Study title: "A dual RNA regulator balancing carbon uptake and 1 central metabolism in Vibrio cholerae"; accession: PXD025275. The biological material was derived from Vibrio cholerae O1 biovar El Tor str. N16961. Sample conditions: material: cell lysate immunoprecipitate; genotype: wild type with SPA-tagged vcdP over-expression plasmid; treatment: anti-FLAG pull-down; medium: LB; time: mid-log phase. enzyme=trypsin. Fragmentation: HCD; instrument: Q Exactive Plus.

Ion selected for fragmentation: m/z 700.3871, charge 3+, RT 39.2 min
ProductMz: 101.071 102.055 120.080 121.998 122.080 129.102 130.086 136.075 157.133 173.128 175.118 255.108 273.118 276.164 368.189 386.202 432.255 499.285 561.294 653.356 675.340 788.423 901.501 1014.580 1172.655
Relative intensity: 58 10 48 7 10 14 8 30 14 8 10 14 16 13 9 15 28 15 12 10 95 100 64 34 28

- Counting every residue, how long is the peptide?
  Number of residues: 22.

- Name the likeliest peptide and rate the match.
  GSQLITAAGGASALLLNEGVTR, probability 0.99

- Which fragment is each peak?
  imm. Q (101.071); imm. E (102.055); y(1) (175.118); b(3)-H2O (255.108); b(3) (273.118); y(2) (276.164); b(4)-H2O (368.189); b(4) (386.202); y(4) (432.255); b(5) (499.285); y(5) (561.294); b(7)-H2O (653.356); y(6) (675.340); y(7) (788.423); y(8) (901.501); y(9) (1014.580); y(11) (1172.655)

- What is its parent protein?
  hydroxymethylglutaryl-CoA reductase (NADPH) (VC_A0723, Q9KLM0), residues 145 to 166.

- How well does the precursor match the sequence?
  The expected m/z is 700.3867, making the error +0.6 ppm.

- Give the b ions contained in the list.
  b3, b4 and b5.